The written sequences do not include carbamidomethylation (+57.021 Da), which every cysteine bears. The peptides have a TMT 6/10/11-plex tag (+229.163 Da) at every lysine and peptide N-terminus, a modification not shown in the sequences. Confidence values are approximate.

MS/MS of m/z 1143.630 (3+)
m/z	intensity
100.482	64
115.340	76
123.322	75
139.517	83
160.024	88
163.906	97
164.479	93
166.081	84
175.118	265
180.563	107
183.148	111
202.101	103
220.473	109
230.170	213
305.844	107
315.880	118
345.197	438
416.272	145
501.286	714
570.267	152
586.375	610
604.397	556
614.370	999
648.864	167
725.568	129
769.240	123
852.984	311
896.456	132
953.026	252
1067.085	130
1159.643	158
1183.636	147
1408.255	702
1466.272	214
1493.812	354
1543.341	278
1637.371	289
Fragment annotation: 175.118 is y1, 230.170 is cleaved tag, 345.197 is b1, 416.272 is a2, 501.286 is b3, 570.267 is int PLCQA, 586.375 is a4, 604.397 is y10++, 614.370 is b4, 852.984 is y15++, 953.026 is y17++, 1067.085 is y19++, 1183.636 is b9, 1408.255 is y25++, 1466.272 is b25++
Top candidate: DVGLPLCQALVEAENGNPDRVVELLLPIR, fairly high
Mods: only the fixed ones | Molecular formula: C148[13C]4H255N40[15N]O46S | Intensity explained: 67% | Cleavages seen: 10 of 28 | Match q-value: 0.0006 | Protein's organism: Felis catus | Neutral mass: 3427.868 Da | Order taken from the database: V2-G3, P5-A9, V11-E12, A13-E14, N15-D19, R20-L25, L26-I28

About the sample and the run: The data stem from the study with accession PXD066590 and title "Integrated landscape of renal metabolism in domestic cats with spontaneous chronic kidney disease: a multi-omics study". The sample originates from Felis catus. Experimental condition: material: kidney cortex. Protein cleavage by trypsin. Spectrometer: Orbitrap Fusion Lumos.